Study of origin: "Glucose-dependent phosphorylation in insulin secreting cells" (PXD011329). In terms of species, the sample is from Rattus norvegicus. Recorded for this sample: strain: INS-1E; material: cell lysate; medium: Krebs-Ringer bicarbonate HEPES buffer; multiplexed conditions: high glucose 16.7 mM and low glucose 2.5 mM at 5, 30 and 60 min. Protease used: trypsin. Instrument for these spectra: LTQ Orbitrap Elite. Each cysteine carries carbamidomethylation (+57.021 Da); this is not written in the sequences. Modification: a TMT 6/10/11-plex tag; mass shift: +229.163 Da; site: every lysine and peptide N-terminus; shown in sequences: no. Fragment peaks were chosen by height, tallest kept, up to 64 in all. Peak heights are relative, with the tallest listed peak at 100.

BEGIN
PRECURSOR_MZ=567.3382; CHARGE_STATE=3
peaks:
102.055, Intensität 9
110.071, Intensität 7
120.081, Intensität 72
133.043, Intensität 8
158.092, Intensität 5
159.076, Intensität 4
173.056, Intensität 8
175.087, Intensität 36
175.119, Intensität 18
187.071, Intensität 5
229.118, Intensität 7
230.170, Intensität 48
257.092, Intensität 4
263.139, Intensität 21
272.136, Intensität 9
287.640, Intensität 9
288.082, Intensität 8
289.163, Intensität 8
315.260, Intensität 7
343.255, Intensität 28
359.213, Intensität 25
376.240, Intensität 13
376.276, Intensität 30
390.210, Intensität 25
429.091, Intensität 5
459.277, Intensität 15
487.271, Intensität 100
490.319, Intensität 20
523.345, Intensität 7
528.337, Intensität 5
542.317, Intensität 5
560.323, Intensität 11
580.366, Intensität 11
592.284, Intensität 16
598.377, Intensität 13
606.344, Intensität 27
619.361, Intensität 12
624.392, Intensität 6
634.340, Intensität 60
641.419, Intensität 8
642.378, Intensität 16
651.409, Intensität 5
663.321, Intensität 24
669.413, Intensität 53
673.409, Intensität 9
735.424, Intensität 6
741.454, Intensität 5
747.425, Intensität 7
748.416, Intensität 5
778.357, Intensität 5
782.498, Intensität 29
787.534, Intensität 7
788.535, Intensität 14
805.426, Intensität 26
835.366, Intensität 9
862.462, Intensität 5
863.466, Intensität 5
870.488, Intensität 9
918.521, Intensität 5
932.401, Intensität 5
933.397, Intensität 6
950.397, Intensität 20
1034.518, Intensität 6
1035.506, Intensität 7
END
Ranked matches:
1. LPASALLGEENK (99%)
Precursor error: +0.3 ppm
Intensity explained: 29%
Cleavages seen: 8 of 11
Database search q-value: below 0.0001
Measured neutral mass: 1698.993 Da
Peak identities:
102.06	immonium E
230.17	whole tag
315.26	a1
343.26	b1
376.28	y1
490.32	y2
580.37	b4-H2O
598.38	b4
619.36	y3
641.42	a5
651.41	b5-H2O
669.41	b5
782.50	b6
805.43	y5